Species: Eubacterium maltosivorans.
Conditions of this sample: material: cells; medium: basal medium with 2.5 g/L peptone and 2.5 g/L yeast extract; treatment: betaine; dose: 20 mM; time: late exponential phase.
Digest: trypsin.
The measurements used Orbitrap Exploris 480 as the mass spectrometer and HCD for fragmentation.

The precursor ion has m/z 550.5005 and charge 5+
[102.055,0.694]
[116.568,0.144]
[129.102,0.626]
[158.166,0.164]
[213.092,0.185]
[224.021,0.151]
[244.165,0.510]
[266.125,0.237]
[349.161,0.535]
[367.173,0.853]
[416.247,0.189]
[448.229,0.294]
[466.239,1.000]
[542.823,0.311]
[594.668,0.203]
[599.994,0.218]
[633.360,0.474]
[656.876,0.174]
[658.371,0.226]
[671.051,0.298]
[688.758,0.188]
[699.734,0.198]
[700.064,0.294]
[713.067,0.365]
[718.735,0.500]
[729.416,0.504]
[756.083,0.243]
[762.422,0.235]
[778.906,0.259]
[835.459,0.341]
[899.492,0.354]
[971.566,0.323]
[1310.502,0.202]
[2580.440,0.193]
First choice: HGATVEGSIVKIDEDLLNKALETAPK
Confidence in the match: 0.99
Calculated mass: 2747.4705 Da | Bonds covered: 15 of 25 | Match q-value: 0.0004 | From protein: Trimethylamine methyltransferase (CPZ25_013865, A0A4P9C9U6) | Residues: 47-72 | Stretches of unproven order: H1-A3, S8-V10, D13-E14, D15-L16, N18-K19, L21-E22, T23-A24, P25-K26
Ion assignments: {"466.239": "b5+", "367.173": "b4+", "102.055": "Imm-E", "129.102": "y1-H2O+", "349.161": "b4-H2O+", "244.165": "y2+", "729.416": "y7+", "718.735": "y20+++", "899.492": "y16++", "835.459": "y15++", "971.566": "y9+", "542.823": "y10++", "448.229": "b5-H2O+", "700.064": "y19+++ M+1", "778.906": "y14++", "266.125": "b3+", "658.371": "y6+", "599.994": "y16+++", "699.734": "y19+++", "416.247": "y4+", "656.876": "y12++"}